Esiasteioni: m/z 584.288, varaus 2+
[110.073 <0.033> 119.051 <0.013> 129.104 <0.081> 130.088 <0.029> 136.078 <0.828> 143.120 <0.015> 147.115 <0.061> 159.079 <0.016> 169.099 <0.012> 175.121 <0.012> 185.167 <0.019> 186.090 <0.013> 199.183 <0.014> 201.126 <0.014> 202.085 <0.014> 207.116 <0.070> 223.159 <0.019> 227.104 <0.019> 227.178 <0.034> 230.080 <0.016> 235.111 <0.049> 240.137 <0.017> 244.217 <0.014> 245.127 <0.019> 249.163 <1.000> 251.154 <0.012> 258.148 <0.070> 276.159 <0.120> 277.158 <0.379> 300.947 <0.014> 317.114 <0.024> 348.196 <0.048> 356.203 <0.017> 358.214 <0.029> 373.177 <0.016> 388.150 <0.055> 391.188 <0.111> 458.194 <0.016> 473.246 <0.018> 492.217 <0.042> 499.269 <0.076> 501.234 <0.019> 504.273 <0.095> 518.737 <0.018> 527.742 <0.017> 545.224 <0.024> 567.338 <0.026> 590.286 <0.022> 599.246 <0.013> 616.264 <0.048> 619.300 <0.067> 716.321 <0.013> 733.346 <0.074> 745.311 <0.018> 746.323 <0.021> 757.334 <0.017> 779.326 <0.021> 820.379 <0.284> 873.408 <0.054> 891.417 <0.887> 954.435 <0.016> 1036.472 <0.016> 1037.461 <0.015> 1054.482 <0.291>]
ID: IYASNDLDEK - very high
Elemental formula: C50H78N12O20
Monoisotopic mass: 1166.5455 Da
Bonds covered: 9 of 9
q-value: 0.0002
Neutral mass: 1166.561 Da
Peak identities:
| m/z | ion |
|---|---|
| 129.104 | y1-H2O+ |
| 130.088 | y1-NH3+ |
| 136.078 | imm(Y) |
| 147.115 | y1+ |
| 159.079 | int(AS) |
| 202.085 | int(SN) |
| 207.116 | int(YA-CO) |
| 230.080 | int(ND) |
| 235.111 | int(YA) |
| 249.163 | a2+ |
| 258.148 | y2-H2O+ |
| 276.159 | y2+ |
| 277.158 | b2+ |
| 317.114 | int(SND) |
| 348.196 | b3+ |
| 373.177 | y3-H2O+ |
| 388.150 | int(ASND) |
| 391.188 | y3+ |
| 458.194 | int(NDLD) |
| 504.273 | y4+ |
| 518.737 | y9-H2O++ |
| 527.742 | y9++ |
| 619.300 | y5+ |
| 716.321 | y6-NH3+ |
| 733.346 | y6+ |
| 820.379 | y7+ |
| 873.408 | y8-H2O+ |
| 891.417 | y8+ |
| 1036.472 | y9-H2O+ |
| 1037.461 | y9-NH3+ |
| 1054.482 | y9+ |

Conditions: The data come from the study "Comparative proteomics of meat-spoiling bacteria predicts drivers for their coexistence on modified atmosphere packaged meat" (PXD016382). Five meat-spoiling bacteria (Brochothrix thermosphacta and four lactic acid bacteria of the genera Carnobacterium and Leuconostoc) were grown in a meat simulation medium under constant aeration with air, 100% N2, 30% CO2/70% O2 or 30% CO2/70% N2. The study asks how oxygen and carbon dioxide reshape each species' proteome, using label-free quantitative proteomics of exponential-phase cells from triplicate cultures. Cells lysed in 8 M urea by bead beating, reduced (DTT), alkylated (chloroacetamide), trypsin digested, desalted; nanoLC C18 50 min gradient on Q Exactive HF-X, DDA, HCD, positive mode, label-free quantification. The sample: material: bacterial cells; medium: meat simulation medium; time: exponential growth phase. The proteins were cleaved with trypsin. The instrument in this experiment was Q Exactive HF-X; ions were fragmented by HCD.